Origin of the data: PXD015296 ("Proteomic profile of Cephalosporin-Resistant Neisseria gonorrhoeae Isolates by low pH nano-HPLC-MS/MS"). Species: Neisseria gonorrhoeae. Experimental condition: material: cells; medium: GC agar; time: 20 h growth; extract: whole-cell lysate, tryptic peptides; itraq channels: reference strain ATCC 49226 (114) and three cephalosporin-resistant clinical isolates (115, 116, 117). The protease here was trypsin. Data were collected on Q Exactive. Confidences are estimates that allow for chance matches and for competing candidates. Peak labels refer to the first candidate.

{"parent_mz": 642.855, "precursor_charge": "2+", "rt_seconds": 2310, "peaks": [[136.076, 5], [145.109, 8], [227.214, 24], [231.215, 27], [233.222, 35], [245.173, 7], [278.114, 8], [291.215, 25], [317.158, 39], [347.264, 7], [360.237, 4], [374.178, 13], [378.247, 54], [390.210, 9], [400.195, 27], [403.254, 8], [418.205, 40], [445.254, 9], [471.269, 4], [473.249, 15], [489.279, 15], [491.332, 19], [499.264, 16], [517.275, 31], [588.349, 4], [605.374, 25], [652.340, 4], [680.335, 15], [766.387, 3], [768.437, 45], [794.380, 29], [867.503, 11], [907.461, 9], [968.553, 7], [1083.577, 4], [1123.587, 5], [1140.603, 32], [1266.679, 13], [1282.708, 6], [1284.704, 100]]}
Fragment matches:
291.215  y1
378.247  y2
491.332  y3
605.374  y4
768.437  y5
867.503  y6
968.553  y7
1083.577  y8
317.158  b2
418.205  b3
517.275  b4
680.335  b5
794.380  b6
907.461  b7
360.237  y2-H2O
588.349  y4-NH3
400.195  b3-H2O
499.264  b4-H2O
390.210  a3
489.279  a4
652.340  a5
766.387  a6
1284.704  prec
278.114  int YN
136.076  immonium Y
145.109  cleaved tag
Best hit: [iTRAQ4plex]-GDTVYNISK[iTRAQ4plex]
Match confidence: 99%
Next best: none
Calculated mass: 1283.6965 Da